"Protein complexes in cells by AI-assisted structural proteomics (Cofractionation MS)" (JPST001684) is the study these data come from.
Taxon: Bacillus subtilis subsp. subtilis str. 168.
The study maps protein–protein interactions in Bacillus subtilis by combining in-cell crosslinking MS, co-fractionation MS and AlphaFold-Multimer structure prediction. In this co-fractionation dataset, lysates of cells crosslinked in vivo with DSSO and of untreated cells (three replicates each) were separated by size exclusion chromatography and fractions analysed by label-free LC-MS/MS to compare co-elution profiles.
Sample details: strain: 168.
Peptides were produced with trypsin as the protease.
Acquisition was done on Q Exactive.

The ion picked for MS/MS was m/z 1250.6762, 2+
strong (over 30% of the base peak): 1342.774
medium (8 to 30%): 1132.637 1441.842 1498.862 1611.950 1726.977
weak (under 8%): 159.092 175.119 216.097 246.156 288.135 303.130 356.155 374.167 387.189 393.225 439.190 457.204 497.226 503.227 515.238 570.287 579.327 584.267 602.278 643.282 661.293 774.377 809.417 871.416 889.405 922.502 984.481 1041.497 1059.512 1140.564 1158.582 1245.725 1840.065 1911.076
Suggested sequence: WTSQSALDLGVPLPIITESVFAR
Confidence in the match: 99%
Mods: none | Molecular formula: C115H182N28O34 | Bonds covered: 16 of 22 | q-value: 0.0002 | Protein match: 6-phosphogluconate dehydrogenase, NADP(+)-dependent, decarboxylating (gndA, P80859) | Species: Bacillus subtilis | Measured neutral mass: 2499.338 Da
Explained peaks: 159.092 -> immonium W, 175.119 -> y1, 216.097 -> int(SQ), 246.156 -> y2, 288.135 -> b2, 303.130 -> int(SQS), 374.167 -> int(SQSA), 387.189 -> int(SALD), 393.225 -> y3, 503.227 -> b4, 579.327 -> y5, 643.282 -> b6-H2O, 661.293 -> b6, 774.377 -> b7, 809.417 -> y7, 889.405 -> b8, 922.502 -> y8, 984.481 -> b9-H2O, 1041.497 -> b10-H2O, 1059.512 -> b10, 1132.637 -> y10, 1140.564 -> b11-H2O, 1158.582 -> b11, 1245.725 -> y11, 1342.774 -> y12, 1441.842 -> y13, 1498.862 -> y14, 1611.950 -> y15, 1726.977 -> y16, 1840.065 -> y17